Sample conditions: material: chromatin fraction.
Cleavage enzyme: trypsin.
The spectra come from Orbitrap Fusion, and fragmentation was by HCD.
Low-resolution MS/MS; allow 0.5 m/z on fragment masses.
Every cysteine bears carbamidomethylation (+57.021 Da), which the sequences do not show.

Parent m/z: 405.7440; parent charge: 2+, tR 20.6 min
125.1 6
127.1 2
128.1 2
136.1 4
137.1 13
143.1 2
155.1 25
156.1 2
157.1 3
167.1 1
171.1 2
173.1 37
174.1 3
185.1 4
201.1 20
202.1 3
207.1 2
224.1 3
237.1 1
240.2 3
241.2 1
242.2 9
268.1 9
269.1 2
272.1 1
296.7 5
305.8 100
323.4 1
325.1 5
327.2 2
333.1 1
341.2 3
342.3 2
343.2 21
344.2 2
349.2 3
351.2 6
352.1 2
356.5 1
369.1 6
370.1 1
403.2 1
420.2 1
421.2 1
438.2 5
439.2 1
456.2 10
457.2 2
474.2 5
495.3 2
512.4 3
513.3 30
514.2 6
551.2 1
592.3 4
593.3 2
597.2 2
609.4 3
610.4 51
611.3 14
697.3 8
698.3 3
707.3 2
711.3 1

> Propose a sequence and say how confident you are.
1. LSPGITSK[Label:13C(6)15N(2)] - 99%

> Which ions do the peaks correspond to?
137.1 is y1-H2O+, 155.1 is y1+, 173.1 is a2+, 201.1 is b2+, 224.1 is y2-H2O+, 242.2 is y2+, 305.8 is y6++, 325.1 is y3-H2O+, 343.2 is y3+, 349.2 is y7++, 438.2 is y4-H2O+, 456.2 is y4+, 457.2 is y4+ isotope, 513.3 is y5+, 514.2 is y5+ isotope, 592.3 is y6-H2O+, 610.4 is y6+, 611.3 is y6+ isotope, 697.3 is y7+, 698.3 is y7+ isotope

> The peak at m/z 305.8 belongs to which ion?
At m/z 305.8 the ion is y6++, which denotes the last 6 residues (PGITSK), charge 2+.

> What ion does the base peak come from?
For m/z 305.8, the assignment is y6++: the last 6 residues (PGITSK), charge 2+.